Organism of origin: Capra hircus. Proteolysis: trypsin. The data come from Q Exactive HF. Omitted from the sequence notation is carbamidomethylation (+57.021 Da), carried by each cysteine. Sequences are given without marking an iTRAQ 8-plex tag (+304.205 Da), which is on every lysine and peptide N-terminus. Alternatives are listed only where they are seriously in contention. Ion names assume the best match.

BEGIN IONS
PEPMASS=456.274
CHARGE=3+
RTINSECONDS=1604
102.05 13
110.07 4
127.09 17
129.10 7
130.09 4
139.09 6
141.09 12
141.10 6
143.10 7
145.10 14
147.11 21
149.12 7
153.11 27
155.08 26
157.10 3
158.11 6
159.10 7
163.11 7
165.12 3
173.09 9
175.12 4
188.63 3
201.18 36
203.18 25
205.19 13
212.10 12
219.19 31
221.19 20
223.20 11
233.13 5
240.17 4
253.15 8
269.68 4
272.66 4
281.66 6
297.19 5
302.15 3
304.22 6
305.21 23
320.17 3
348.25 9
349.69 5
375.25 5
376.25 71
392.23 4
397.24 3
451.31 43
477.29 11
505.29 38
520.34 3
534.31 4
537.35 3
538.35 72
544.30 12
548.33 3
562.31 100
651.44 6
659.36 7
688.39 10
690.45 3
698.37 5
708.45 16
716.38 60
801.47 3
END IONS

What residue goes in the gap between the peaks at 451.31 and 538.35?
They sit 87.04 apart, and that matches serine (S) (residue mass 87.03).

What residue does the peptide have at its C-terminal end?
K, lysine.

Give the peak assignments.
451.31 = y1 +K, 538.35 = y2 +S, 269.68 = y2(2+), 708.45 = y4 +GL, 376.25 = b1 +A, 505.29 = b2 +E, 562.31 = b3 +G, 659.36 = b4 +P, 716.38 = b5 +G, 520.34 = y2-18, 690.45 = y4-18, 544.30 = b3-18, 698.37 = b5-18, 348.25 = a1, 477.29 = a2, 534.31 = a3, 688.39 = a5, 127.09 = internal GP-28, 155.08 = internal GP, 212.10 = internal GPG, 102.05 = immonium E, 305.21 = intact tag

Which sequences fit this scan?
1) AEGPGLSK | 99%

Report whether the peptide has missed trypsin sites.
No site was missed.